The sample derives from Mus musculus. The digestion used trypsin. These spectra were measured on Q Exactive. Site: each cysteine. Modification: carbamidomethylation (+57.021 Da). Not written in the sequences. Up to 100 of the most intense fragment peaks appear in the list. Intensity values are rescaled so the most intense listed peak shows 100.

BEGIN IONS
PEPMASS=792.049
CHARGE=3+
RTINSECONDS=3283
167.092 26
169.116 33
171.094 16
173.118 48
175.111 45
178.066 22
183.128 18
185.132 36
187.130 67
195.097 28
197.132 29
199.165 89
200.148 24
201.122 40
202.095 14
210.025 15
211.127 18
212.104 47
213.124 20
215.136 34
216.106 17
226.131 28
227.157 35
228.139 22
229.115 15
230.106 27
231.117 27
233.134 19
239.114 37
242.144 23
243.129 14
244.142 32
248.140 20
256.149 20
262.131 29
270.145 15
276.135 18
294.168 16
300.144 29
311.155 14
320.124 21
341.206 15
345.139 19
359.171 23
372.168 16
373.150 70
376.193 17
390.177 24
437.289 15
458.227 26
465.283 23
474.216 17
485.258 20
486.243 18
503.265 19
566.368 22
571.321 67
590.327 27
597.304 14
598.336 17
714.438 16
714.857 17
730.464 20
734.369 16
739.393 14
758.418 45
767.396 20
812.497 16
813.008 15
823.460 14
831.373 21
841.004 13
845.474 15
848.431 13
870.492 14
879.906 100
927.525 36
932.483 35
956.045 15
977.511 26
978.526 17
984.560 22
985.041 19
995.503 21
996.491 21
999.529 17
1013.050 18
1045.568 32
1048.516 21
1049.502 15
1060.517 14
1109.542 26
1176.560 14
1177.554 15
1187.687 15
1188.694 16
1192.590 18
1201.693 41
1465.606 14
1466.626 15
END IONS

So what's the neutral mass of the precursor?
Taking the proton mass 1.00728 off the m/z and then multiplying by 3 gives 2373.125 Da.

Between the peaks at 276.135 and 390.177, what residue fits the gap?
The gap is 114.042, which matches asparagine (N), residue mass 114.043.

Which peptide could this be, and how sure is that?
QFNLIPPVCEQAENHFFQR
How sure: very high
Lower-ranked matches: none in contention

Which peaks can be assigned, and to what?
y(14)²⁺ 879.906, b(3)-NH3 373.150, b(3) 390.177, y(5)-NH3²⁺ 359.171, y(8) 1048.516, y(13)²⁺ 831.373, b(4)-H2O 485.258, a(2) 248.140, b(4) 503.265, b(2) 276.135, b(4)-NH3 486.243, b(5)-H2O 598.336, b(3)-H2O 372.168, y(5) 734.369, y(9) M+1 1177.554, y(11) 1465.606, y(9) 1176.560, y(4) 597.304, y(6) 848.431

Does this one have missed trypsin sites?
No, none.